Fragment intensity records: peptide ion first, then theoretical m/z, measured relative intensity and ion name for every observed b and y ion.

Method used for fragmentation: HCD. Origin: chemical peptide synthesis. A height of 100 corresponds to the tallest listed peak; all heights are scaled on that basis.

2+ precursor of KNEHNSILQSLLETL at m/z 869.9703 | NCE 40
132.102   56.0 [y1]; 233.150   100.0 [y2]; 362.192   5.0 [y3]; 372.188   14.0 [b3]; 412.206   52.0 [b7++]; 468.749   57.0 [b8++]; 475.276   8.0 [y4]; 509.247   41.0 [b4]
532.778   52.0 [b9++]; 576.294   63.0 [b10++]; 623.290   25.0 [b5]; 632.836   12.0 [b11++]; 710.322   44.0 [b6]; 823.406   82.0 [b7]; 936.490   79.0 [b8]; 1064.548   19.0 [b9]
1151.580   17.0 [b10]; 1264.664   14.0 [b11]; 1377.749   6.0 [b12]

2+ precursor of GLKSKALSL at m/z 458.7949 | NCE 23
132.102   17.0 [y1]; 171.113   19.0 [b2]; 219.134   60.0 [y2]; 299.208   5.0 [b3]; 332.218   4.0 [y3]; 349.732   14.0 [b7++]; 373.742   100.0 [y7++]; 386.240   4.0 [b4]
393.248   30.0 [b8++]; 403.255   2.0 [y4]; 430.284   11.0 [y8++]; 514.335   7.0 [b5]; 531.350   8.0 [y5]; 585.372   9.0 [b6]; 618.382   84.0 [y6]; 698.456   51.0 [b7]
746.477   57.0 [y7]; 785.488   13.0 [b8]

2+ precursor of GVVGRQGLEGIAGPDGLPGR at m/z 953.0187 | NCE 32
329.193   2.0 [y3]; 499.299   15.0 [y5]; 768.400   1.0 [y8]; 896.495   3.0 [b9]; 953.516   100.0 [b10]; 1009.543   3.0 [y11]; 1406.739   11.0 [b15]; 1576.844   2.0 [b17]

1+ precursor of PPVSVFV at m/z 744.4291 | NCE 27
195.113   10.0 [b2]; 265.155   13.0 [y2]; 294.181   70.0 [b3]; 381.213   52.0 [b4]; 480.282   100.0 [b5]; 627.350   72.0 [b6]; 647.376   21.0 [y6]

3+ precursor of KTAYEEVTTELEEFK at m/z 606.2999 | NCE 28
147.113   10.0 [y1]; 230.150   3.0 [b2]; 294.181   29.0 [y2]; 297.150   2.0 [b5++]; 301.187   3.0 [b3]; 333.179   4.0 [y5++]; 361.671   8.0 [b6++]; 397.700   2.0 [y6++]
411.206   4.0 [b7++]; 423.224   13.0 [y3]; 448.224   13.0 [y7++]; 461.729   19.0 [b8++]; 464.250   9.0 [b4]; 498.748   10.0 [y8++]; 512.253   1.0 [b9++]; 552.266   38.0 [y4]
576.775   1.0 [b10++]; 593.293   21.0 [b5]; 665.350   66.0 [y5]; 722.336   100.0 [b6]; 794.393   58.0 [y6]; 821.404   59.0 [b7]; 895.441   65.0 [y7]; 922.452   15.0 [b8]
996.488   53.0 [y8]; 1023.499   5.0 [b9]; 1095.557   4.0 [y9]; 1152.542   7.0 [b10]

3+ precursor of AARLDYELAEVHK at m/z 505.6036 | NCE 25
143.081   1.2 [b2]; 147.113   9.3 [y1]; 256.645   2.3 [y4++]; 264.150   3.5 [b5++]; 284.172   11.6 [y2]; 292.164   14.0 [y5++]; 299.183   1.2 [b3]; 345.682   5.8 [b6++]
348.706   27.9 [y6++]; 383.240   11.6 [y3]; 410.203   26.7 [b7++]; 413.227   2.3 [y7++]; 466.745   11.6 [b8++]; 494.759   8.1 [y8++]; 502.264   5.8 [b9++]; 512.283   30.2 [y4]
527.294   30.2 [b5]; 566.785   2.3 [b10++]; 583.320   97.7 [y5]; 684.849   10.5 [b12++]; 686.865   2.3 [y11++]; 690.357   44.2 [b6]; 696.404   53.5 [y6]; 722.383   2.3 [y12++]
819.400   100.0 [b7]; 825.446   40.7 [y7]; 932.484   15.1 [b8]; 1003.521   2.3 [b9]; 1132.563   2.3 [b10]; 1231.632   3.5 [b11]

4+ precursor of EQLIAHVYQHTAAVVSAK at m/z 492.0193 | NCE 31
147.113   67.0 [y1]; 218.150   17.7 [y2]; 258.108   5.9 [b2]; 305.182   37.6 [y3]; 404.250   21.2 [y4]; 442.253   20.0 [y9++]; 470.921   61.2 [y13+++]; 494.600   100.0 [y14+++]
503.319   7.1 [y5]; 532.295   72.9 [y15+++]; 569.990   68.2 [y16+++]; 574.356   50.6 [y6]; 587.814   31.8 [y11++]; 637.349   68.2 [y12++]; 645.393   76.5 [y7]; 705.878   45.9 [y13++]
741.397   50.6 [y14++]; 746.441   64.7 [y8]; 781.410   5.9 [b14++]; 883.500   18.8 [y9]

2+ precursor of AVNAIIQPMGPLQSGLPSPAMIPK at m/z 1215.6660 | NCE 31
147.113   4.0 [y1]; 171.113   4.0 [b2]; 244.166   40.0 [y2]; 285.156   41.0 [b3]; 356.193   100.0 [b4]; 357.250   7.0 [y3]; 469.277   62.0 [b5]; 488.290   3.0 [y4]
582.361   18.0 [b6]; 656.380   14.0 [y6]; 710.420   7.0 [b7]; 746.913   2.0 [y15++]; 840.465   54.0 [y8]; 860.960   16.0 [y17++]; 924.989   1.0 [y18++]; 953.549   4.0 [y9]
995.534   2.0 [b10]; 1010.570   10.0 [y10]; 1097.602   14.0 [y11]; 1205.671   2.0 [b12]; 1225.661   6.0 [y12]; 1435.798   11.0 [y14]; 1477.783   16.0 [b15]; 1492.819   19.0 [y15]
1623.860   3.0 [y16]; 1720.912   75.0 [y17]; 1848.971   5.0 [y18]; 1962.055   6.0 [y19]

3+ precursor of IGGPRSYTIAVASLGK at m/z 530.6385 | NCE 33
147.113   12.0 [y1]; 171.113   25.0 [b2]; 204.134   45.0 [y2]; 228.134   3.0 [b3]; 287.682   4.0 [y6++]; 317.218   27.0 [y3]; 323.200   2.0 [y7++]; 325.187   2.0 [b4]
366.195   1.0 [b7++]; 379.742   1.0 [y8++]; 404.250   48.0 [y4]; 416.719   10.0 [b8++]; 473.261   6.0 [b9++]; 475.287   93.0 [y5]; 481.288   3.0 [b5]; 508.780   4.0 [b10++]
568.320   3.0 [b6]; 574.356   67.0 [y6]; 645.393   100.0 [y7]; 681.891   3.0 [y13++]; 710.401   14.0 [y14++]; 731.383   17.0 [b7]; 738.912   65.0 [y15++]; 758.477   15.0 [y8]
832.431   81.0 [b8]; 859.525   3.0 [y9]; 945.515   21.0 [b9]; 1016.552   20.0 [b10]; 1273.690   3.0 [b13]